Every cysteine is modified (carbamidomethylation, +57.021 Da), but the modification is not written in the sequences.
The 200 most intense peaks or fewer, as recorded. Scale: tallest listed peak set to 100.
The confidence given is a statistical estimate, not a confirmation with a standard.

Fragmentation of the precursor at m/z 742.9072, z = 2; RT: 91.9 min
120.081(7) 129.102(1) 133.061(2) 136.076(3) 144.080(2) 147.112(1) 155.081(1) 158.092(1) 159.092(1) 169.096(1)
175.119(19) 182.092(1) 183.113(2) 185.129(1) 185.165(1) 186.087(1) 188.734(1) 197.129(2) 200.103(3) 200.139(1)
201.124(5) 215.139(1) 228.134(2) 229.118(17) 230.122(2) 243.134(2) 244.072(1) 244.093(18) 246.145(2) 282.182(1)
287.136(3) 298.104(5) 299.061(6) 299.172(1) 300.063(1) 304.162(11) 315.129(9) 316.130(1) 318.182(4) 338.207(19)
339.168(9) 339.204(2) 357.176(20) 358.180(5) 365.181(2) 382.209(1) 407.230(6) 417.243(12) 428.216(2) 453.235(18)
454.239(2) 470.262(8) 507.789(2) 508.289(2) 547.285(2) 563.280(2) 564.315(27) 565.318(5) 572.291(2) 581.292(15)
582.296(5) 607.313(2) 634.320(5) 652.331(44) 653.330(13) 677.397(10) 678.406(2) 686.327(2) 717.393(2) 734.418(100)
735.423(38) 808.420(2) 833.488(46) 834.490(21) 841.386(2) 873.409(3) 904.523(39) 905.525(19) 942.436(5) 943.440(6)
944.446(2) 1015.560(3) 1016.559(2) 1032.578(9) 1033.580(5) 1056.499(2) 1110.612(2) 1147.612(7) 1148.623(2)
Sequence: (pyro)-QILDQAVGLFIER (firm)
Precursor error: -2.4 ppm
Bond coverage: 10 of 12
Species: Mycobacterium tuberculosis
Precursor neutral mass: 1483.800 Da
Matched peaks:
175.119  y1
304.162  y2
417.243  y3
564.315  y4
677.397  y5
734.418  y6
833.488  y7
904.523  y8
1032.578  y9
1147.612  y10
338.207  b3
453.235  b4
581.292  b5
652.331  b6
808.420  b8
158.092  y1-NH3
287.136  y2-NH3
547.285  y4-NH3
717.393  y6-NH3
1015.560  y9-NH3
507.789  y9-H2O^2
563.280  b5-H2O
634.320  b6-H2O
197.129  a2
200.103  internal QA
201.124  internal LD-CO
215.139  internal IE-CO
228.134  internal AVG
229.118  internal LD
243.134  internal IE
244.093  internal DQ
299.172  internal QAV
315.129  internal DQA
318.182  internal GLF
357.176  internal LDQ
428.216  internal LDQA
470.262  internal ILDQ
120.081  imm(F)
230.122  internal LD isotope
316.130  internal DQA isotope
358.180  internal LDQ isotope
454.239  b4 isotope
508.289  y9-H2O^2 isotope
565.318  y4 isotope
582.296  b5 isotope
653.330  b6 isotope
678.406  y5 isotope
735.423  y6 isotope
834.490  y7 isotope
905.525  y8 isotope
1016.559  y9-NH3 isotope
1033.580  y9 isotope
1148.623  y10 isotope

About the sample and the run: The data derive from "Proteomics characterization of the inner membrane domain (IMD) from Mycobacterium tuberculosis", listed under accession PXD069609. The biological material was derived from Mycobacterium tuberculosis TBR27. Sample conditions: material: inner membrane domain fraction; medium: Middlebrook 7H9 with OADC. The enzyme used for digestion was trypsin. Source instrument: Q Exactive.